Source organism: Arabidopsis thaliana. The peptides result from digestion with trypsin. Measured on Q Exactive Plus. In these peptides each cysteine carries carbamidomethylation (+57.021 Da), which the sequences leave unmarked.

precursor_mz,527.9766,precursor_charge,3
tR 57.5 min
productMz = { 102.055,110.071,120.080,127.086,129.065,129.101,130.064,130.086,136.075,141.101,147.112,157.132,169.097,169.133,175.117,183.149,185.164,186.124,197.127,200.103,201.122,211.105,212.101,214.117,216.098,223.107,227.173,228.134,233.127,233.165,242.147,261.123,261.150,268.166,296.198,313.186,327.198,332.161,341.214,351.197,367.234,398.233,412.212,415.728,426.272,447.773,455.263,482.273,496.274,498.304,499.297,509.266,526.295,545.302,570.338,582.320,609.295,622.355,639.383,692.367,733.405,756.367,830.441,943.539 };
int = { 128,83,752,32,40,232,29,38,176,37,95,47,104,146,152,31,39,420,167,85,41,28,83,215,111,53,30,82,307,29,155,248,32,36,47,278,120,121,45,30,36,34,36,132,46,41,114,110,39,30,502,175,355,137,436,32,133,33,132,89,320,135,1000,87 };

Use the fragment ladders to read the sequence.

The precursor m/z of 527.9766 at charge 3+ translates to a neutral mass of 1580.908 Da.

y ladder, starting at 19.018 for water plus a proton, read from the C-terminus:
y1 175.117: +156.099 = R
y ion 499.297: +324.180 = an open gap
y ion 570.338: +71.041 = A
y ion 733.405: +163.067 = Y
y ion 830.441: +97.036 = P
y ion 943.539: +113.098 = L/I
Beyond the last y ion, up to the whole peptide (MH+): 638.38 = an open gap

Start at 1.007 (a proton) and follow the b series from the N-terminus:
b2 214.117: +213.110 = possibly G + R, or N + V
b3 327.198: +113.081 = L/I
b4 455.263: +128.065 = Q
b5 526.295: +71.032 = A
b6 639.383: +113.088 = L/I

So far the sequence reads [213.110]LQALLPYA[324.180]R, with masses in place of the unread parts. L = Leu or Ile.

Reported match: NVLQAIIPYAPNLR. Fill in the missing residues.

The gap of 213.110 is NV, calculated 213.111.
The gap of 324.180 is PNL, calculated 324.180.
Whole peptide: calculated 1580.904 Da, measured 1580.908.

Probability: 99%
Matched peaks: 136.075 immonium Y, 141.101 internal AP-CO, 169.097 internal AP, 175.117 y1, 186.124 a2, 200.103 internal QA, 212.101 internal PN, 214.117 b2, 227.173 internal II, 228.134 internal NL, 233.127 internal PY-CO, 242.147 internal LQ, 261.123 internal PY, 313.186 internal LQA, 327.198 b3, 332.161 internal PYA, 415.728 y7++, 426.272 internal LQAI, 455.263 b4, 482.273 y4-NH3, 498.304 a5, 499.297 y4, 509.266 b5-NH3, 526.295 b5, 570.338 y5, 622.355 b6-NH3, 639.383 b6, 733.405 y6, 830.441 y7, 943.539 y8